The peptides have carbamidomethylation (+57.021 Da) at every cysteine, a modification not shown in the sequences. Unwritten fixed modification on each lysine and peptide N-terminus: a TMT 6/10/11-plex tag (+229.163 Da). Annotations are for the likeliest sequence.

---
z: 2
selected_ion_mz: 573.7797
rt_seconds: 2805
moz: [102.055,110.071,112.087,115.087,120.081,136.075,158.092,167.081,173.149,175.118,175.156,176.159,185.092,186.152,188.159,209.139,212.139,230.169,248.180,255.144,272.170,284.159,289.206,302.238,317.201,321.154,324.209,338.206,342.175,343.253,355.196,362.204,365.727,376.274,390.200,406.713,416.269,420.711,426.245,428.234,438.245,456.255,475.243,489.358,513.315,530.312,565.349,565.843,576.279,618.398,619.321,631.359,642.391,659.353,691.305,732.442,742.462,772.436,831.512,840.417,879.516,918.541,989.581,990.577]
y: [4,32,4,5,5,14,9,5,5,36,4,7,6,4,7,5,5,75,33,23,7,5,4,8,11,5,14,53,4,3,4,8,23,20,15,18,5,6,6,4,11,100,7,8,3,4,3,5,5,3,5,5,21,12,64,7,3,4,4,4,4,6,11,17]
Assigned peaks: 175.12 is y1 | 272.17 is y2 | 456.26 is y4 | 390.20 is b1 | 576.28 is b2 | 691.31 is b3 | 158.09 is y1-NH3 | 255.14 is y2-NH3 | 342.18 is y3-NH3 | 438.25 is y4-H2O | 362.20 is a1 | 112.09 is imm. R-NH3 | 230.17 is cleaved tag
First choice: CWDPSPR
Reliability: high
Could also be: none
Chemical formula: C47[13C]4H76N13[15N]O14S
Theoretical neutral mass: 1145.5491 Da
Error: -3.7 ppm
Intensity explained: 44%
From protein: Segment polarity protein dishevelled homolog DVL-3 (Dvl3, Q61062)
Residues: 336-342
Order not shown by the fragments: P4-S5

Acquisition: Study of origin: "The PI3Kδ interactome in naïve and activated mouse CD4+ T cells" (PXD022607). The sample material stems from Mus musculus. The sample: material: CD4+ T cell blasts; extract: streptavidin affinity purification; mixed: p110δ-AviTag vs control pull-down, unstimulated vs TCR-stimulated. The protein sample was treated with trypsin for digestion. How were the spectra acquired? On Q Exactive Plus, using HCD.